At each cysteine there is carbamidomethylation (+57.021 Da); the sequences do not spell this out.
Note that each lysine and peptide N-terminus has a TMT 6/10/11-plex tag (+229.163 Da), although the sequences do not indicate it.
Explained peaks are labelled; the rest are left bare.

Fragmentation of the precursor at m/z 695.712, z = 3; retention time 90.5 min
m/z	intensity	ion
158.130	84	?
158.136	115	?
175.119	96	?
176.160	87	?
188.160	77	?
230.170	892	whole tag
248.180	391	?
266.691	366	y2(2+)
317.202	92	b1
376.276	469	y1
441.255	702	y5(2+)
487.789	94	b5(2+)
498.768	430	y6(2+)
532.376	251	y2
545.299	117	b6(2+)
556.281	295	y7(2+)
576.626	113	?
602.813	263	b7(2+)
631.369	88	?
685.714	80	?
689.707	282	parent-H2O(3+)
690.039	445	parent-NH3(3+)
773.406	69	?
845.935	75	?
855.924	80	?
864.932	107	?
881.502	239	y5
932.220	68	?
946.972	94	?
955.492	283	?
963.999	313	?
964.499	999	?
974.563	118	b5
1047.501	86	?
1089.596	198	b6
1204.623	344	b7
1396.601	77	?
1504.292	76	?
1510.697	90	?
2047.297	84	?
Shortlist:
1. SQGKDDDSFDRK [confident]
Calculated monoisotopic mass: 2084.1107 Da
Explained intensity: 61%
Bond coverage: 6 of 11
Residues whose order the peaks leave open: Q2-D5, S8-D10

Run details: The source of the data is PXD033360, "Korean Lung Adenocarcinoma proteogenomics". The specimen is from Homo sapiens. Sample details: material: lung tissue; clinical group: never-smoker lung adenocarcinoma without EGFR or ALK alteration; extract: tryptic peptides, high-pH reversed-phase fraction, global proteome; fraction: 8. The protein sample was treated with trypsin for digestion. Acquired on Q Exactive with HCD.